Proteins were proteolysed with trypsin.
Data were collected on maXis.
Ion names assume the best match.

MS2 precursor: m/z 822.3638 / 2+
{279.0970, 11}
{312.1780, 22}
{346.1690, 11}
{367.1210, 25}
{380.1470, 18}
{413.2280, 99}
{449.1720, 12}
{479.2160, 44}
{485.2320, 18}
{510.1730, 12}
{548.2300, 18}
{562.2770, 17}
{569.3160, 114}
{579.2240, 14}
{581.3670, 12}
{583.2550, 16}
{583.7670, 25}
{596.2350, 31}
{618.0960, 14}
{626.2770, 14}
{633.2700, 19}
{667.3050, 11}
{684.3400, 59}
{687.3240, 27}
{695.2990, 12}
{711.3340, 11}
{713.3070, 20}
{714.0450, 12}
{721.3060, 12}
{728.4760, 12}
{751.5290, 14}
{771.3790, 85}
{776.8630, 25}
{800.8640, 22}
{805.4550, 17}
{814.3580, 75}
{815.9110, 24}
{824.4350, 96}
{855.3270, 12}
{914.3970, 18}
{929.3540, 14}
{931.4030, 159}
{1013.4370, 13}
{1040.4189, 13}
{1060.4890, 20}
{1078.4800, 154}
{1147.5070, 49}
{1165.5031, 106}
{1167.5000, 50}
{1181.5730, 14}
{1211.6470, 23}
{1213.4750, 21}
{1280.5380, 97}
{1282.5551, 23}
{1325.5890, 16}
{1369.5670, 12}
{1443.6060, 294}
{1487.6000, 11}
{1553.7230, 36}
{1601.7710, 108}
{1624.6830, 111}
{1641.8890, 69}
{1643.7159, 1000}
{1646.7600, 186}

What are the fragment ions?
[(312.1780, "y2 +HR"), (413.2280, "y3 +T"), (569.3160, "y5 +GV"), (684.3400, "y6 +N[Deamidated]"), (771.3790, "y7 +S"), (931.4030, "y8 +C[Carbamidomethyl]"), (1078.4800, "y9 +F"), (1165.5031, "y10 +S"), (583.2550, "y10++"), (1280.5380, "y11 +D"), (1443.6060, "y12 +Y"), (479.2160, "b4"), (713.3070, "b6 +SF"), (667.3050, "y6-NH3"), (1147.5070, "y10-H2O"), (548.2300, "b5-H2O"), (695.2990, "b6-H2O"), (855.3270, "b7-H2O"), (1213.4750, "b11-H2O"), (1643.7159, "prec"), (380.1470, "int TYD")]

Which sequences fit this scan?
  VTYDSFC[Carbamidomethyl]SN[Deamidated]GVTHR [0.99]

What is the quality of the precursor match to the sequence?
The theoretical value, m/z 822.3596, yields a relative error of +5.2 ppm.

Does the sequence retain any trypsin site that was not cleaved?
Zero missed sites.

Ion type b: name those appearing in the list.
b4 and b6.

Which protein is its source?
Integrin beta-2 (ITGB2, P05107), residues 380 to 393.